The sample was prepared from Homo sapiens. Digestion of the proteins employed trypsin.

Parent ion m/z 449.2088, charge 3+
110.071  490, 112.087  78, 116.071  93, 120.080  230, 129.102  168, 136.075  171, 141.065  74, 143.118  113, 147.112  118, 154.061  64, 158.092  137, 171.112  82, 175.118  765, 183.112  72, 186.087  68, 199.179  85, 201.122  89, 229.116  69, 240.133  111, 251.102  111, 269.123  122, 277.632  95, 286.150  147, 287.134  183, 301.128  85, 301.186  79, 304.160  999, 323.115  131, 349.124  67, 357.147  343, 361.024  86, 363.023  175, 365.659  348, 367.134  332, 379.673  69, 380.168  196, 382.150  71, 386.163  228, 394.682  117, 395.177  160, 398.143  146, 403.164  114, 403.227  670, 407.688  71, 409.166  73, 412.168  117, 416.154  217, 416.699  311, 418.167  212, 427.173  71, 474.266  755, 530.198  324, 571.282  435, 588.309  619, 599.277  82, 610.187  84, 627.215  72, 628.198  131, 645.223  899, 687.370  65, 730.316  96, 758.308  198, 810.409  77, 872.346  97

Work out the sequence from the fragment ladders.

Taking the precursor at m/z 449.2088 with its charge of 3+, we get a neutral mass of 1344.605 Da.

The y series goes from the C-terminus, and its starting value is water plus a proton (19.018):
y1 175.118: +156.100 = R
y2 304.160: +129.042 = E
y3 403.227: +99.067 = V
y4 474.266: +71.039 = A
y5 588.309: +114.043 = N
Difference between MH+ and the last y ion: 757.30 = an open gap

From the N-terminus, the b series, with one proton (1.007) as its origin:
b ion 416.154: +415.147 = an open gap
b ion 530.198: +114.044 = N
b ion 645.223: +115.025 = D
b ion 758.308: +113.085 = L/I
b ion 872.346: +114.038 = N

Combined: {415.147}NDLNAVER. These steps give only the mass of each gap. L stands for leucine or isoleucine, which have the same mass.

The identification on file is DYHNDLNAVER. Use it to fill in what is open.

Gap 415.147 -> DYH (415.149)
The whole peptide comes to 1344.606 Da, against 1344.605 measured.

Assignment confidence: high, 99%
Assigned peaks: imm H = 110.07 | imm R-NH3 = 112.09 | imm Y = 136.08 | internal AV-CO = 143.12 | y1-NH3+ = 158.09 | internal AV = 171.11 | y1+ = 175.12 | internal NA = 186.09 | internal DL-CO = 201.12 | internal DL = 229.12 | a2+ = 251.10 | y2-H2O+ = 286.15 | y2-NH3+ = 287.13 | internal YH = 301.13 | y2+ = 304.16 | b5++ = 323.12 | internal HND = 367.13 | b3-H2O+ = 398.14 | y3+ = 403.23 | b3+ = 416.15 | y4+ = 474.27 | b4+ = 530.20 | y5-NH3+ = 571.28 | y5+ = 588.31 | b5-H2O+ = 627.22 | b5-NH3+ = 628.20 | b5+ = 645.22 | a6+ = 730.32 | b6+ = 758.31 | b7+ = 872.35